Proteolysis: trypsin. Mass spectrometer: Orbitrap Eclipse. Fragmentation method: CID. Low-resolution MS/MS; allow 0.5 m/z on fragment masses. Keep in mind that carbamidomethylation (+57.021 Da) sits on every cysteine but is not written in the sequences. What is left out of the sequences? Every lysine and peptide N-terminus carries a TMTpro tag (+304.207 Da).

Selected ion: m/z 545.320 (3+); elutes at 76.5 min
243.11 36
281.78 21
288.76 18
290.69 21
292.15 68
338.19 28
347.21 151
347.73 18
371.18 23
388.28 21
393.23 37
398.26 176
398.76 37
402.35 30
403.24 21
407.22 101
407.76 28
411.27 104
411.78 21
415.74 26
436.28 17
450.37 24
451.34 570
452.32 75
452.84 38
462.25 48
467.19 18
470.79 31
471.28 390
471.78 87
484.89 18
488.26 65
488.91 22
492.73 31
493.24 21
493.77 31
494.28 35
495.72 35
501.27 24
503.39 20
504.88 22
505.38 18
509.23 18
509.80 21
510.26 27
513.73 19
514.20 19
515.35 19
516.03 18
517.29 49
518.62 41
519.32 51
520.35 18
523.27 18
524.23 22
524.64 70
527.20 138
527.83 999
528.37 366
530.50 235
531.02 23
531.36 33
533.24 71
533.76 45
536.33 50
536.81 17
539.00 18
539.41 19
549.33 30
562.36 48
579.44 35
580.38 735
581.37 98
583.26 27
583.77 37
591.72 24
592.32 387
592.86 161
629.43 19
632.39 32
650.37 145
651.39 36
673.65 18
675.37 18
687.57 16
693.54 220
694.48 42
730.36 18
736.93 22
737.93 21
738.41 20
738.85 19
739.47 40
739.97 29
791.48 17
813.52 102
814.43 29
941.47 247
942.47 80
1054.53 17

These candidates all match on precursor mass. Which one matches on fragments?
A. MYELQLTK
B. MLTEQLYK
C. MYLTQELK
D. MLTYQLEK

Choice D, MLTYQLEK.

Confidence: firm, 99%
Peak identities: 347.21 y3^2+ | 398.26 b4-18^2+ | 407.22 b4^2+ | 411.27 y4^2+ | 451.34 y1 | 452.32 y1 M+1 | 471.28 b5^2+ | 527.83 b6^2+ | 549.33 b2 | 562.36 y2-18 | 580.38 y2 | 581.37 y2 M+1 | 592.32 b7^2+ | 632.39 b3-18 | 650.37 b3 | 651.39 b3 M+1 | 693.54 y3 | 694.48 y3 M+1 | 813.52 b4 | 814.43 b4 M+1 | 941.47 b5 | 942.47 b5 M+1